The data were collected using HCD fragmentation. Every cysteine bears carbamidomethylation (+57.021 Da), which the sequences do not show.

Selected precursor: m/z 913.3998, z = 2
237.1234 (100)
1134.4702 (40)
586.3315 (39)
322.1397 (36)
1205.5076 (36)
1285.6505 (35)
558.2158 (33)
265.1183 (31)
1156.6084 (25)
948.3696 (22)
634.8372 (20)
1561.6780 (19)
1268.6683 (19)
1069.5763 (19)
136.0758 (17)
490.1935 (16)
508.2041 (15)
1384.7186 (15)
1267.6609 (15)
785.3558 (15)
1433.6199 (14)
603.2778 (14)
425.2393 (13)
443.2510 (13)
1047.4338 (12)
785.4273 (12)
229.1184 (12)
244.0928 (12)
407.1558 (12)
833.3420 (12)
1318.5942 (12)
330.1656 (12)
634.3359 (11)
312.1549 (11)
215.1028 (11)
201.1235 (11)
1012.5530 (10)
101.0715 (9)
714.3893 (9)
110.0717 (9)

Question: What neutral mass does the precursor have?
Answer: (m/z − 1.00728) × 2 = 1824.785 Da.

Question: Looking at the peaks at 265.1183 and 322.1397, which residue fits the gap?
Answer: The distance between the peaks is 57.0214, which fits the residue mass of glycine (G), 57.0215.

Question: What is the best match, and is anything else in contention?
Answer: TYGADLASVDFQHASED (very strong)

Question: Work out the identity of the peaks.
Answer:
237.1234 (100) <a2>
1134.4702 (40) <y10>
586.3315 (39) <none>
322.1397 (36) <b3>
1205.5076 (36) <y11>
1285.6505 (35) <none>
558.2158 (33) <y5>
265.1183 (31) <b2>
1156.6084 (25) <none>
948.3696 (22) <y8>
634.8372 (20) <none>
1561.6780 (19) <y15>
1268.6683 (19) <none>
1069.5763 (19) <none>
136.0758 (17) <imm. Y>
490.1935 (16) <b5-18>
508.2041 (15) <b5>
1384.7186 (15) <none>
1267.6609 (15) <none>
785.3558 (15) <none>
1433.6199 (14) <y13>
603.2778 (14) <b6-18>
425.2393 (13) <none>
443.2510 (13) <none>
1047.4338 (12) <y9>
785.4273 (12) <none>
229.1184 (12) <internal-DL>
244.0928 (12) <internal-GAD>
407.1558 (12) <internal-YGAD>
833.3420 (12) <y7>
1318.5942 (12) <y12>
330.1656 (12) <none>
634.3359 (11) <none>
312.1549 (11) <none>
215.1028 (11) <internal-VD>
201.1235 (11) <internal-DL-28>
1012.5530 (10) <none>
101.0715 (9) <imm. Q>
714.3893 (9) <none>
110.0717 (9) <imm. H>

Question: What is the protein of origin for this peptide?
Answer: Leukocyte elastase inhibitor (SERPINB1, P30740), residues 111 to 127.

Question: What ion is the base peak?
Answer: m/z 237.1234 is identified as a2, representing the first 2 residues (TY), charge 1+, minus CO.

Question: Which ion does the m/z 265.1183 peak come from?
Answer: Peak m/z 265.1183 -> b2: the first 2 residues (TY), charge 1+.

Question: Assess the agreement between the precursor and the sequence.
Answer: m/z calculated: 913.3974. Resulting error: +2.6 ppm.